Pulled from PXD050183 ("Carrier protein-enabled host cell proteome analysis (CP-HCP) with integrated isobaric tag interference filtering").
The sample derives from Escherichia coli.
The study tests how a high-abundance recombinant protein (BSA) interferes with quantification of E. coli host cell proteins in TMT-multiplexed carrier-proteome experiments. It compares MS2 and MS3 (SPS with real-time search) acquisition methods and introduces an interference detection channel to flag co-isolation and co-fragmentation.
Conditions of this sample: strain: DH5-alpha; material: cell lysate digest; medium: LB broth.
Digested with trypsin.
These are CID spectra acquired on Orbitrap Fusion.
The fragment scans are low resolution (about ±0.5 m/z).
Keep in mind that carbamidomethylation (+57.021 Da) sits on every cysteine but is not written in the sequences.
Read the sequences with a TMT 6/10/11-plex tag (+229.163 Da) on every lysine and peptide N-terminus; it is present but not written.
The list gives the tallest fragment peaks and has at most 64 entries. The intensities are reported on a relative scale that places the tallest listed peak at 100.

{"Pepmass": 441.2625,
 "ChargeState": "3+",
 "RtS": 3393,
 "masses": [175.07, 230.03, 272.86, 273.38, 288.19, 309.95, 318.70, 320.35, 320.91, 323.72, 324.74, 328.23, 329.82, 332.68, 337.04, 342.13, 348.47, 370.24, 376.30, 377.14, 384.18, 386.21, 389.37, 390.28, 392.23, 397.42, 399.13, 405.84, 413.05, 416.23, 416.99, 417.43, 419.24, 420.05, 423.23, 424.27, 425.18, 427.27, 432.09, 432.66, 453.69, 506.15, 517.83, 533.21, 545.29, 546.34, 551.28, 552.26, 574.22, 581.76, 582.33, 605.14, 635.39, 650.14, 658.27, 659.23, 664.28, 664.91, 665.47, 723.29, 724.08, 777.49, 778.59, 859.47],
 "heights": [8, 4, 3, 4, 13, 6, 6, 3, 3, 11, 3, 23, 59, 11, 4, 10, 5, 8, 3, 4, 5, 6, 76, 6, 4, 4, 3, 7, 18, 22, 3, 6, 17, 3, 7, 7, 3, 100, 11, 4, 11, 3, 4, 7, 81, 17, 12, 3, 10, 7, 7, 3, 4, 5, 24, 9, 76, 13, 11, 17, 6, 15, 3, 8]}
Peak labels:
y(1): 175.07
y(2): 288.19
y(3): 416.23
y(4): 545.29
y(5): 658.27
y(5)++: 329.82
y(6)++: 386.21
b(3): 551.28
b(4): 664.28
b(4)++: 332.68
b(5): 777.49
b(5)++: 389.37
b(6)++: 453.69
b(7)++: 517.83
b(8)++: 574.22
b(4)-H2O++: 323.72
y(4) M+1: 546.34
b(3) M+1: 552.26
y(5) M+1: 659.23
b(5) M+1: 778.59
Shortlist:
#1 AYSLLEQLR, firm
Chemical formula: C57[13C]4H101N14[15N]O17 | Theoretical neutral mass: 1320.7604 Da | Error: +4.0 ppm | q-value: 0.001 | From protein: Cytochrome bd-I ubiquinol oxidase subunit 1 (cydA, P0ABJ9) | Taxon: Escherichia coli | Neutral mass: 1320.766 Da | Order not fixed by the main ion series: A1-S3